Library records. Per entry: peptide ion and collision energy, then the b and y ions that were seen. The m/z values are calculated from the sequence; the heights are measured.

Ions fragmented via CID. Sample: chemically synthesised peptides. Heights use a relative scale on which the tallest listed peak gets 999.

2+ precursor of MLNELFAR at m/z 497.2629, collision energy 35
#1 175.119   30 = y(1)
#2 245.132   220 = b(2)
#3 246.156   100 = y(2)
#4 359.175   70 = b(3)
#5 375.201   50 = y(6) 2+
#6 393.224   280 = y(3)
#7 431.743   40 = y(7) 2+
#8 488.217   200 = b(4)
#9 506.309   220 = y(4)
#10 601.301   110 = b(5)
#11 635.351   190 = y(5)
#12 748.370   50 = b(6)
#13 749.394   999 = y(6)
#14 819.407   30 = b(7)
#15 862.478   120 = y(7)

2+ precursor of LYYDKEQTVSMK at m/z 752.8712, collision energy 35
#1 277.155   230 = b(2)
#2 278.153   77 = y(2)
#3 365.185   435 = y(3)
#4 411.705   26 = y(7) 2+
#5 440.218   230 = b(3)
#6 464.254   179 = y(4)
#7 470.724   26 = b(7) 2+
#8 475.752   102 = y(8) 2+
#9 521.248   77 = b(8) 2+
#10 533.266   128 = y(9) 2+
#11 555.245   307 = b(4)
#12 565.301   282 = y(5)
#13 570.782   51 = b(9) 2+
#14 614.798   999 = y(10) 2+
#15 679.818   26 = b(11) 2+
#16 683.340   128 = b(5)
#17 693.360   333 = y(6)
#18 696.329   435 = y(11) 2+
#19 812.383   230 = b(6)
#20 822.403   717 = y(7)
#21 940.441   102 = b(7)
#22 950.498   640 = y(8)
#23 1041.489   102 = b(8)
#24 1065.525   768 = y(9)
#25 1140.557   359 = b(9)
#26 1227.589   179 = b(10)
#27 1228.588   768 = y(10)
#28 1358.630   179 = b(11)

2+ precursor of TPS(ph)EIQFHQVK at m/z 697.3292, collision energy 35
#1 246.181   20 = y(2)
#2 366.106   20 = b(3)
#3 374.240   50 = y(3)
#4 393.716   20 = y(6) 2+
#5 450.259   30 = y(7) 2+
#6 495.149   30 = b(4)
#7 510.713   20 = b(8) 2+
#8 511.299   130 = y(4)
#9 514.780   140 = y(8) 2+
#10 574.742   60 = b(9) 2+
#11 598.279   999 = y(9) 2+
#12 608.233   70 = b(5)
#13 624.276   40 = b(10) 2+
#14 646.805   20 = y(10) 2+
#15 658.367   170 = y(5)
#16 736.291   40 = b(6)
#17 786.426   170 = y(6)
#18 883.360   20 = b(7)
#19 899.510   70 = y(7)
#20 1020.419   40 = b(8)
#21 1028.552   140 = y(8)
#22 1148.477   20 = b(9)
#23 1195.551   20 = y(9)
#24 1247.546   50 = b(10)